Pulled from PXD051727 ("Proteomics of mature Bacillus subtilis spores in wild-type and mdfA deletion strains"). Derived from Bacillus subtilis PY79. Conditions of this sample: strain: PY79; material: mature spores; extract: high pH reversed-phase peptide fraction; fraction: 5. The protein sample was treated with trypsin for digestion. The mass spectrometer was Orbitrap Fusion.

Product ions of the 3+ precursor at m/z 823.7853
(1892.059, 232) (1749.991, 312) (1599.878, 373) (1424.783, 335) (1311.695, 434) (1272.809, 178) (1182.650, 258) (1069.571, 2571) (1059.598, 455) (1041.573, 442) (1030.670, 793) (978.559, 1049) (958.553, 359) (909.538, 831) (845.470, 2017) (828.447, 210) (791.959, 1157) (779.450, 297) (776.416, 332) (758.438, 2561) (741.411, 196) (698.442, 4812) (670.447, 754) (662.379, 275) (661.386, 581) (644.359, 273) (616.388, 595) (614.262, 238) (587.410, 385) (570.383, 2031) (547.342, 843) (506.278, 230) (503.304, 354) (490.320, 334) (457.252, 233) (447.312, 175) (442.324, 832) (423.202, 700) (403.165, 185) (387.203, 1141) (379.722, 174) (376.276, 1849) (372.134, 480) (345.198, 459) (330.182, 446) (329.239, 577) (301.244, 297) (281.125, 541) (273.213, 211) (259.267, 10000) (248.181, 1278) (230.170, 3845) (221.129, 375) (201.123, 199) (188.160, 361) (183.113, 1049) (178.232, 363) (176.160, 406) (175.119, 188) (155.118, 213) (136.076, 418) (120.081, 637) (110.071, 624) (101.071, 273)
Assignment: (+229.16)-VLQQPNC(+57.02)LEVTISPNGNK(+229.16) - strong
Modifications: a TMT 6/10/11-plex tag on the N-terminus, carbamidomethylation on C7 and a TMT 6/10/11-plex tag on K18
Molecular formula: C101[13C]8H183N27[15N]2O33S
Monoisotopic mass: 2468.3463 Da
Intensity explained: 54%
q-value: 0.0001
Protein: Spore coat protein E (cotE, P14016)
Location: 107-124
Organism: Bacillus subtilis
Neutral mass: 2468.334 Da
Matched peaks: 698.442 -> b4, 230.170 -> whole tag, 1069.571 -> b7, 758.438 -> y5, 570.383 -> b3, 845.470 -> y6, 376.276 -> y1, 183.113 -> internal-VT-H2O, 547.342 -> y3, 442.324 -> b2, 909.538 -> b6, 670.447 -> a4, 661.386 -> y4, 329.239 -> b1, 372.134 -> internal-PNC(+57.02), 1059.598 -> y8, 1041.573 -> a7, 1311.695 -> b9, 958.553 -> y7, 490.320 -> y2, 301.244 -> a1, 644.359 -> y10 2+, 101.071 -> Imm-Q, 1182.650 -> b8, 614.262 -> internal-PNC(+57.02)LE, 828.447 -> y6-NH3, 201.123 -> internal-VT, 741.411 -> y5-NH3, 403.165 -> internal-C(+57.02)LE, 379.722 -> y5 2+